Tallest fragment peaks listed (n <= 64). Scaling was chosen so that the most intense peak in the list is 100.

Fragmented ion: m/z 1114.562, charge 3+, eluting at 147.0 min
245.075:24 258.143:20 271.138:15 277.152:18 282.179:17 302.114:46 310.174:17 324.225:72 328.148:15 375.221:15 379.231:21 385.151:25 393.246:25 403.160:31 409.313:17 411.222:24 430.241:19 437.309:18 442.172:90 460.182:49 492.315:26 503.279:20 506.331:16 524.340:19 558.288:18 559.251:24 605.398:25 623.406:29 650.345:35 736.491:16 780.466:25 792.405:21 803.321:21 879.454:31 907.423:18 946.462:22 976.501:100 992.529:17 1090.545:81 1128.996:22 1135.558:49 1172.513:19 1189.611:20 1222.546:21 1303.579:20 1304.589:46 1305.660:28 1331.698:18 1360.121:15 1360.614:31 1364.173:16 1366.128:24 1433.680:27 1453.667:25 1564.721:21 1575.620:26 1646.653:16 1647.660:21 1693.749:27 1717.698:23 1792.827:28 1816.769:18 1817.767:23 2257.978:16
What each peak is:
mz,ion
324.225,b3
1360.614,y23++ isotope
623.406,b6
1575.620,y12
605.398,b6-H2O
411.222,y3
1717.698,y14
1817.767,y15 isotope
946.462,y7
1128.996,y19++
1647.660,y13 isotope
1303.579,y22++
1172.513,y20++
524.340,b5
437.309,b4
558.288,y4
1816.769,y15
310.174,y2
409.313,a4
1646.653,y13
506.331,b5-H2O
736.491,b7
328.148,int PTE
1360.121,y23++
271.138,y4-NH3++
Peptide: LPLLSVLYVSPTEIVAAGHDC(+57.02)C(+57.02)PYQFTYK
Estimated confidence: 99%
Mods: carbamidomethylation on C21 and carbamidomethylation on C22 | Explained intensity: 32% | Cleavages seen: 15 of 28 | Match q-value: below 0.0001 | From protein: Actin-related protein 2/3 complex subunit (zgc:86896, A0A671UDP1) | Species: Sparus aurata | Precursor neutral mass: 3340.664 Da | Residues whose order the peaks leave open: L1-L3, Y8-V9, P11-I14, G18-C22, P23-Q25, Y28-K29

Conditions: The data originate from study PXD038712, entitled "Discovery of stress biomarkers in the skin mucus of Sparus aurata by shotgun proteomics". Sample source (organism): Sparus aurata. The sample: material: skin mucus; treatment: repeated net-handling. Proteolysis was carried out with trypsin. Spectra from Q Exactive.